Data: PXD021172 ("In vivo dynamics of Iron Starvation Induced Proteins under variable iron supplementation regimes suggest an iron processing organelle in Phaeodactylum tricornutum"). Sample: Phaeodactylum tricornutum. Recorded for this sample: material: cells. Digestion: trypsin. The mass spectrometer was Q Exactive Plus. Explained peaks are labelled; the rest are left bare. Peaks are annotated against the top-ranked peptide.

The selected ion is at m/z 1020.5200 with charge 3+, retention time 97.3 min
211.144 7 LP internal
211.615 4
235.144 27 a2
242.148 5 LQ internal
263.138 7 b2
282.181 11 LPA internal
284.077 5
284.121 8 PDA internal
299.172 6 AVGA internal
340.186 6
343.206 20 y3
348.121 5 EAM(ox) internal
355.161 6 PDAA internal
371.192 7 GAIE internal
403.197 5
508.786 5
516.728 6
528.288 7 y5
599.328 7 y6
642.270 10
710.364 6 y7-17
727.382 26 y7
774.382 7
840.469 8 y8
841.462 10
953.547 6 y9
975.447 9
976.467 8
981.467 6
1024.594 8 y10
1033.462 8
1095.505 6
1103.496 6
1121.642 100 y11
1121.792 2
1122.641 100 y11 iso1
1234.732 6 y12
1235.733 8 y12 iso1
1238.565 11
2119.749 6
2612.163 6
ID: YVPDAASAEYAVGAIEAM(ox)LPAILQAANPAR - strong
PTMs: oxidation on M18; Calculated monoisotopic mass: 3058.5434 Da; Precursor error: -1.7 ppm; Matched intensity: 76%